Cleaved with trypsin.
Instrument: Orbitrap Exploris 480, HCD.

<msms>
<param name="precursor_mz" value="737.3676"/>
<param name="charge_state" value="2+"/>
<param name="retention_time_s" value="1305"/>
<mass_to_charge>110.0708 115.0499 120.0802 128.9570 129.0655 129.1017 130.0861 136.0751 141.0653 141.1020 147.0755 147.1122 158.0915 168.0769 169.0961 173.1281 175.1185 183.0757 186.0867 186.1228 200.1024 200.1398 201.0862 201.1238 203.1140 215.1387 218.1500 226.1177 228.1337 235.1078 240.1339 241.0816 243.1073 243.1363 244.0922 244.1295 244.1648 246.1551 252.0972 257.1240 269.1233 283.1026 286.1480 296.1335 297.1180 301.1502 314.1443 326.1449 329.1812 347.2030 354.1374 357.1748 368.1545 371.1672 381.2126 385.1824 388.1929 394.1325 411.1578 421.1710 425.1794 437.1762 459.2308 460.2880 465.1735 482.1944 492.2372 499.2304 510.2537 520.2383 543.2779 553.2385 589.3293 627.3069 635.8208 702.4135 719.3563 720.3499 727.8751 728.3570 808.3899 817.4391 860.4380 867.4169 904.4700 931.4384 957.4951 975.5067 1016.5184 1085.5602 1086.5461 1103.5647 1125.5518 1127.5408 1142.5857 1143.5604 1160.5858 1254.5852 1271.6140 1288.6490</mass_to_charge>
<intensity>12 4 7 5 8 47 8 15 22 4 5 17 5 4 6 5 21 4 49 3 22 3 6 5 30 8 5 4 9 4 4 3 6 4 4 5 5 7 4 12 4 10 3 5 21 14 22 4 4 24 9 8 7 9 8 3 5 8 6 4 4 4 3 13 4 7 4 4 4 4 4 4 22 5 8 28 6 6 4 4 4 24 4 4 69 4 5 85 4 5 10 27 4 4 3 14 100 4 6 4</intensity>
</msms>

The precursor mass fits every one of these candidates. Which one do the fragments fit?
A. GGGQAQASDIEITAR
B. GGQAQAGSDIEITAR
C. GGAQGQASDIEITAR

Answer: C

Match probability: 99%
Assignments: b2+ 115.0499, internal-GA 129.0655, a3+ 158.0915, b3-H2O+ 168.0769, y1+ 175.1185, b3+ 186.0867, internal-AQ 200.1024, internal-IT 215.1387, y2+ 246.1551, internal-GAQ 257.1240, a4+ 286.1480, b4-H2O+ 296.1335, b4-NH3+ 297.1180, b4+ 314.1443, y3+ 347.2030, b5-NH3+ 354.1374, b5+ 371.1672, internal-AQGQ 385.1824, y4+ 460.2880, b6-NH3+ 482.1944, b6+ 499.2304, y10-H2O++ 543.2779, b7-NH3+ 553.2385, y5+ 589.3293, y12-H2O++ 635.8208, y6+ 702.4135, precursor-H2O++ 728.3570, y7+ 817.4391, y8+ 904.4700, y9-H2O+ 957.4951, y9+ 975.5067, y10-H2O+ 1085.5602, y10-NH3+ 1086.5461, y10+ 1103.5647, b12+ 1127.5408, y11-H2O+ 1142.5857, y11-NH3+ 1143.5604, y11+ 1160.5858, y12-NH3+ 1271.6140, y12+ 1288.6490